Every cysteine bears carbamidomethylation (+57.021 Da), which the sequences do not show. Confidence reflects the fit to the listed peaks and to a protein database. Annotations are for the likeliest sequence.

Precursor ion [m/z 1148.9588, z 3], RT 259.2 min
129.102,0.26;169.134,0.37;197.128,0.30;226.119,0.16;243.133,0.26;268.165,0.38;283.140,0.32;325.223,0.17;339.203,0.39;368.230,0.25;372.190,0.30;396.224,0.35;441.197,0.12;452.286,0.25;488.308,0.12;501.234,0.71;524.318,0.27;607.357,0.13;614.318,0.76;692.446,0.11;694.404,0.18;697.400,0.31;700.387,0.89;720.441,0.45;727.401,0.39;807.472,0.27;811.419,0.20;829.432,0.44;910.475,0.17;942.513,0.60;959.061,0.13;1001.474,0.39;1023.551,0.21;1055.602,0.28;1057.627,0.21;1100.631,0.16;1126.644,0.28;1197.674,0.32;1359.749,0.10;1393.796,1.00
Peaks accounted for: 488.308 -> y4; 700.387 -> y6; 829.432 -> y7; 942.513 -> y8; 1055.602 -> y9; 1126.644 -> y10; 1197.674 -> y11; 1393.796 -> y13; 697.400 -> y13 2+; 959.061 -> y18 2+; 1100.631 -> y21 2+; 372.190 -> b3; 501.234 -> b4; 614.318 -> b5; 727.401 -> b6; 1001.474 -> b8; 129.102 -> y1-H2O; 811.419 -> y7-H2O; 169.134 -> int. PV-CO; 197.128 -> int. PV; 226.119 -> int. PQ; 243.133 -> int. LE; 268.165 -> int. GIP; 283.140 -> int. PQG; 325.223 -> int. PVK; 339.203 -> int. PVAA; 396.224 -> int. PQGI; 441.197 -> int. PDEV; 452.286 -> int. PVAAL; 607.357 -> int. PVKPQG
What it could be: {"[-17.0265]-QFLELLNCLMSPVKPQGIPVAALLEPDEVLK": 0.99}
Modified residues: cyclisation to pyroglutamate on the N-terminus
Chemical formula: C158H258N36O45S2
Theoretical neutral mass: 3443.8448 Da
Bond coverage: 15 of 30
Protein match: Gem-associated protein 4 (GEMIN4, P57678)
Measured neutral mass: 3443.855 Da

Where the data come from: Sample from Homo sapiens. Recorded for this sample: material: cell line; strain: SNU119. Peptides were produced with trypsin as the protease. Precursors were fragmented using HCD.